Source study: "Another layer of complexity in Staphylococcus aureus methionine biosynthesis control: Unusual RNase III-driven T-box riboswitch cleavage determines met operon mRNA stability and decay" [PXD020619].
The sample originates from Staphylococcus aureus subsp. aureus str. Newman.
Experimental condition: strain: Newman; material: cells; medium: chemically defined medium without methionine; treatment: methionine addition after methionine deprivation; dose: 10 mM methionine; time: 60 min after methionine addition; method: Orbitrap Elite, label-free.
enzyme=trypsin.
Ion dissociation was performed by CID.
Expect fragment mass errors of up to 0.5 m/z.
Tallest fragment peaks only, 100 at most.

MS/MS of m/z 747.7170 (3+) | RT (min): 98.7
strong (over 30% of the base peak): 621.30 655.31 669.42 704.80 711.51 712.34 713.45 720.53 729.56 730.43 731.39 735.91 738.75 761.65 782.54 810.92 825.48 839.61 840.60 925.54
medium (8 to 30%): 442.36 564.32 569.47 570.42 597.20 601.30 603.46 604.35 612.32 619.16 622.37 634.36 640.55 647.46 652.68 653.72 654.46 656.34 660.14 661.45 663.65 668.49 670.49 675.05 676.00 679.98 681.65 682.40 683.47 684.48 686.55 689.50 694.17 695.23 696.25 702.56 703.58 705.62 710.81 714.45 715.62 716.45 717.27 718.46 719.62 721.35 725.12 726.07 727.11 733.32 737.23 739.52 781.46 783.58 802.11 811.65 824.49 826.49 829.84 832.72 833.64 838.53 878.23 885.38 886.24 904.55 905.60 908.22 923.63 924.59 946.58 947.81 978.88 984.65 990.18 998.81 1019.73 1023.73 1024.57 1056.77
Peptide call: GVDFYLNKGETLAIVGESGSGK
Probability correct: 99%
Modifications: none | Molecular formula: C99H157N25O34 | Calculated monoisotopic mass: 2240.1325 Da | Mass error: -1.5 ppm | Matched intensity: 19% | Residues the ladder does not order: G1-L6, N7-L12, E17-S20, G21-K22
Matched peaks: y6 = 564.32; y7 = 621.30; y7 isotope = 622.37; b12++ = 669.42; b6 = 695.23; b13++ = 704.80; y8 = 720.53; y8 isotope = 721.35; b14++ = 761.65; b15++ = 810.92; b16++ = 839.61; y10 = 904.55; y10 isotope = 905.60; b20++ = 1019.73